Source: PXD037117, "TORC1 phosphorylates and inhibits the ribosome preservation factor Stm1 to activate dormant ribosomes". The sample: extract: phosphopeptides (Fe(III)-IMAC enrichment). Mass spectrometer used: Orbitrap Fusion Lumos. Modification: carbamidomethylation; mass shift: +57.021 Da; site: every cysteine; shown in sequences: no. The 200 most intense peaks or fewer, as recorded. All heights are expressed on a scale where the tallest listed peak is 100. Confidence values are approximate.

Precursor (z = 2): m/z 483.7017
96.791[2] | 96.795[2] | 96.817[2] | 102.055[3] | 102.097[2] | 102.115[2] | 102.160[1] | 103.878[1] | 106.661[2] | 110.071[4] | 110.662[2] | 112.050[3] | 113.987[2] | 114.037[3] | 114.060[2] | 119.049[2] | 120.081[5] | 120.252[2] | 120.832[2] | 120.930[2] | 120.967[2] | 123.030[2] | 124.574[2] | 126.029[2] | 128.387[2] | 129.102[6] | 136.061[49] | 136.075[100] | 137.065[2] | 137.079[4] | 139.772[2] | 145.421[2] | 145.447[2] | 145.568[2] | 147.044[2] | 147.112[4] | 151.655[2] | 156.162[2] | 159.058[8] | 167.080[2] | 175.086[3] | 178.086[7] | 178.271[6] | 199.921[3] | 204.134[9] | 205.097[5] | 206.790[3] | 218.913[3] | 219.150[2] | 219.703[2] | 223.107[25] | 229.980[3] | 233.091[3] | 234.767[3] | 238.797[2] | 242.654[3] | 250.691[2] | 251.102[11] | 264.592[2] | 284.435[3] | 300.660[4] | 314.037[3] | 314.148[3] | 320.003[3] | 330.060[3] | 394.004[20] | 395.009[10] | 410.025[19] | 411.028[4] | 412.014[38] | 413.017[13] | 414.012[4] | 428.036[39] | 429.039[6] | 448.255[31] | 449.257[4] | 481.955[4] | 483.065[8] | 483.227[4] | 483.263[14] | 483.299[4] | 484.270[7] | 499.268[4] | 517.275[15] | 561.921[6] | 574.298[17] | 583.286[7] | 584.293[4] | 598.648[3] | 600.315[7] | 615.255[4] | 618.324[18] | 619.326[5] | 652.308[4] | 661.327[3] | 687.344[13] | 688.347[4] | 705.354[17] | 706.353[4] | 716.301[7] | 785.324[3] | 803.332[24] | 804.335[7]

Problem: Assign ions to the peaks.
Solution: y1 +K = 147.112; y2 +G = 204.134; y4 +PF = 448.255; y5 +S(+79.97) = 615.255; y6 +T = 716.301; y7 +S = 803.332; b2 +YS = 251.102; y1-H2O = 129.102; y5-H3PO4 = 517.275; y6-H3PO4 = 618.324; y7-H3PO4 = 705.354; y7-H2O = 785.324; b2-H2O = 233.091; a2 = 223.107; internal FG = 205.097; immonium F = 120.081; immonium Y = 136.075; immonium Y isotope = 137.079; y4 isotope = 449.257; y6-H3PO4 isotope = 619.326; y7-H3PO4 isotope = 706.353; y7 isotope = 804.335

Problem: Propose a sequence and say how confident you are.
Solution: YSTS(+79.97)PFGK
Estimated probability: 0.99

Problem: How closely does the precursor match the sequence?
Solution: Error -0.7 ppm vs. calculated m/z 483.7021.

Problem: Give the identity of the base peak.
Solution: m/z 136.075 is due to immonium Y, that is, the immonium ion of tyrosine.

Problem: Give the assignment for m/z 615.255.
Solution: m/z 615.255 is y5: the last 5 residues (SPFGK), charge 1+.